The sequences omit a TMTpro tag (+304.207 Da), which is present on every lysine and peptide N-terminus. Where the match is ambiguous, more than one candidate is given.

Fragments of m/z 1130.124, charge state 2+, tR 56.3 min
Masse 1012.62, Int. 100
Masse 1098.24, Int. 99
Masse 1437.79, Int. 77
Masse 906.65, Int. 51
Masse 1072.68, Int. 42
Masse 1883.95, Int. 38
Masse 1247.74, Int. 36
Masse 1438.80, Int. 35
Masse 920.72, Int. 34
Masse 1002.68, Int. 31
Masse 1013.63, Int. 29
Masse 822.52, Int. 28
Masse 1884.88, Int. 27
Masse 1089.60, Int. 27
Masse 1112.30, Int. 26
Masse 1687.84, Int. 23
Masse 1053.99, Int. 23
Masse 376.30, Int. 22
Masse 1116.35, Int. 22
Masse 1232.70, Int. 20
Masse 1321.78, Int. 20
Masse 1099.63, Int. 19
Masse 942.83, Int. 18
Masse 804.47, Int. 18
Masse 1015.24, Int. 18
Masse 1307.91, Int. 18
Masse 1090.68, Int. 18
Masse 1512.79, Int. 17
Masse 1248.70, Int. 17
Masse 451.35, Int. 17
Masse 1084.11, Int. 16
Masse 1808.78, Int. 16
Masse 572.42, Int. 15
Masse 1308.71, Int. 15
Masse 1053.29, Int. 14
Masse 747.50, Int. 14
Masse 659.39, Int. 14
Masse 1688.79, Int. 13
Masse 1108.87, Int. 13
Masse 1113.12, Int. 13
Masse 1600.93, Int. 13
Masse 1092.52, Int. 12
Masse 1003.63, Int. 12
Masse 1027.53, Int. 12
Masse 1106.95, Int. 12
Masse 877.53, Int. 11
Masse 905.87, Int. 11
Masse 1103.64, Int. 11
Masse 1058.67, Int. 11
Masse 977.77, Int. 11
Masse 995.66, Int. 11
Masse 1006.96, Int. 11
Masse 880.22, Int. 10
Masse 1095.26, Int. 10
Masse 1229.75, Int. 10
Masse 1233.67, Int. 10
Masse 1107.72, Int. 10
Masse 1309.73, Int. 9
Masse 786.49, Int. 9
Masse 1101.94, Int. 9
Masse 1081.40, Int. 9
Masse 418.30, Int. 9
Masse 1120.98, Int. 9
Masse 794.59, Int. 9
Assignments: 451.35: y1 +K, 786.49: y4 +SFT, 1012.62: y6 +PE, 1437.79: y10, 1600.93: y11 +Y, 1687.84: y12 +S, 1883.95: y14 +PV, 942.83: y14^2+, 376.30: b1 +A, 572.42: b3 +PV, 659.39: b4 +S, 822.52: b5 +Y, 1247.74: b9, 995.66: y6-17, 804.47: b5-18, 1229.75: b9-18, 794.59: a5, 1120.98: parent-18^2+, 1013.63: y6 isotope, 1248.70: b9 isotope, 1438.80: y10 isotope, 1688.79: y12 isotope, 1884.88: y14 isotope
Assignment: APVSYPNTLPESFTK - almost certain
Modifications: only the fixed ones | Calculated mass: 2258.2444 Da | Matched intensity: 43% | Protein match: Negative elongation factor B (NELFB, Q8WX92) | Taxon: Homo sapiens | Stretches of unproven order: P2-V3, P6-L9, P10-E11, S12-T14

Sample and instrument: Sample origin: Homo sapiens. Sample details: strain: HEK293T; material: cultured cells; extract: AHA-labelled newly synthesized proteins, streptavidin enrichment. Proteins were proteolysed with trypsin. Which instrument and fragmentation? Orbitrap Fusion Lumos and CID. Fragment tolerance: 0.5 m/z.